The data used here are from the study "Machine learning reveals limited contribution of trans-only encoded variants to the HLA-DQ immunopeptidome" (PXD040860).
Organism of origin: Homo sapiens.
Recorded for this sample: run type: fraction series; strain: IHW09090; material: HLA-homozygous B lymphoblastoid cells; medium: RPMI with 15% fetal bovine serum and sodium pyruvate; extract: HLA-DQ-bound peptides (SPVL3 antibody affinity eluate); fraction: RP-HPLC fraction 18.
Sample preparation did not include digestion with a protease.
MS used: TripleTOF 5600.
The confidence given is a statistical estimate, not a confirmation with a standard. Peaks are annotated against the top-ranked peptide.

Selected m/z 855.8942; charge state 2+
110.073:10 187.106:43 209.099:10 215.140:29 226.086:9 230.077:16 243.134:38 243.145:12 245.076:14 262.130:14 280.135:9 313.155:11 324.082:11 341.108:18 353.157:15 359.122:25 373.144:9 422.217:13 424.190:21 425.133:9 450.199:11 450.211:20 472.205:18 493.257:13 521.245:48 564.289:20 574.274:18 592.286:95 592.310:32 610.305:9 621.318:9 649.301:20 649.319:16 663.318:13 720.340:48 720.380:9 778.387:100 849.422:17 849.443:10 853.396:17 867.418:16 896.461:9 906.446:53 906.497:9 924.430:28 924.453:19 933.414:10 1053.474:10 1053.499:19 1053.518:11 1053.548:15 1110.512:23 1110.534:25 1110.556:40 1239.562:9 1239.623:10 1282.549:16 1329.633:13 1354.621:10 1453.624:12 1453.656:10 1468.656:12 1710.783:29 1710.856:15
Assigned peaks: y2 +PA 187.106 | y7 610.305 | y9 +PA 778.387 | y10 +A 849.422 | y11 +G 906.446 | y12 +F 1053.518 | y13 +G 1110.534 | y14 +E 1239.562 | y15 +D 1354.621 | y16 +N 1468.656 | b2 +IE 243.134 | b4 +ND 472.205 | b15 1453.624 | y7-18 592.286 | y8-18 663.318 | a2 215.140 | parent 1710.783 | int. END-18 341.108 | int. AGSH 353.157 | int. END 359.122 | int. PAGSH 450.211 | int. PAGSHA 521.245 | imm. H 110.073
Potential peptides:
  IENDEGFGAPAGSHAAPA | 99%
Monoisotopic mass: 1709.7645 Da | Protein's organism: Homo sapiens | Precursor neutral mass: 1709.774 Da